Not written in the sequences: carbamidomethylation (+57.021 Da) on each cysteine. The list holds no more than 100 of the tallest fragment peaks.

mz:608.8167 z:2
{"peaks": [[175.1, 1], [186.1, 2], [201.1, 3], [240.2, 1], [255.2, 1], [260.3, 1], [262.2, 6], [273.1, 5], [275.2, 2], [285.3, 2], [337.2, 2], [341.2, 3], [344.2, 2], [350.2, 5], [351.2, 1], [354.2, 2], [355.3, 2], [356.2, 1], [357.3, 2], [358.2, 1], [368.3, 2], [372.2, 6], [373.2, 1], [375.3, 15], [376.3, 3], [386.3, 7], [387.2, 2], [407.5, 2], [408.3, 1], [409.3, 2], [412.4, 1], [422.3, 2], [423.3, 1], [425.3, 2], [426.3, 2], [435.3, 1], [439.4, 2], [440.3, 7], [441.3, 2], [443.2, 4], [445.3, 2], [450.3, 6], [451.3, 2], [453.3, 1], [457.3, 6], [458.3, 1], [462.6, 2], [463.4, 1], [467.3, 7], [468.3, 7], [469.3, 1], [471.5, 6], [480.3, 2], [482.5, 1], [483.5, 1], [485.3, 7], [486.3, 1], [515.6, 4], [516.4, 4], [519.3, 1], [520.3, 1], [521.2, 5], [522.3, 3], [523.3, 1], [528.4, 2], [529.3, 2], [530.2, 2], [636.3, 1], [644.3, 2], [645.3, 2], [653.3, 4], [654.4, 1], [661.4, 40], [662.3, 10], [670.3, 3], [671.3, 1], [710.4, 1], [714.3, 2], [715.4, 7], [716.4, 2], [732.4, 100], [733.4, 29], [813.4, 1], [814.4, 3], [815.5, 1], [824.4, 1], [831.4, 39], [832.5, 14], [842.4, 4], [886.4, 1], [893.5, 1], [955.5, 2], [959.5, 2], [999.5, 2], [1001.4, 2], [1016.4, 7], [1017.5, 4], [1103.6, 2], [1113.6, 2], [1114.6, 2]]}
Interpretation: LSGQVANGDISR
Probability: 99%
Chemical formula: C49H85N17O19
Precursor mass error: -1.6 ppm
Matched intensity: 69%
Backbone bonds with an ion: 7 of 11
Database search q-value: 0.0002
Precursor neutral mass: 1215.619 Da
Residues whose order the peaks leave open: L1-S2, G3-Q4, G8-D9, S11-R12
Peak labels: b2 201.1; y2 262.2; y3 375.3; y3 iso1 376.3; b4 386.3; b4 iso1 387.2; a5 457.3; b5-H2O 467.3; b5-NH3 468.3; b5-NH3 iso1 469.3; b5 485.3; b5 iso1 486.3; y6-NH3 644.3; b7-NH3 653.3; b7-NH3 iso1 654.4; y6 661.4; y6 iso1 662.3; b7 670.3; b7 iso1 671.3; y7-H2O 714.3; y7-NH3 715.4; y7-NH3 iso1 716.4; y7 732.4; y7 iso1 733.4; y8 831.4; y8 iso1 832.5; b9 842.4; y10 1016.4; y10 iso1 1017.5

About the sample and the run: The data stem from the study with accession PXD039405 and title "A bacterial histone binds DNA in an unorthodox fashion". Cleaved with trypsin. Fragmentation = CID. Expect fragment mass errors of up to 0.5 m/z.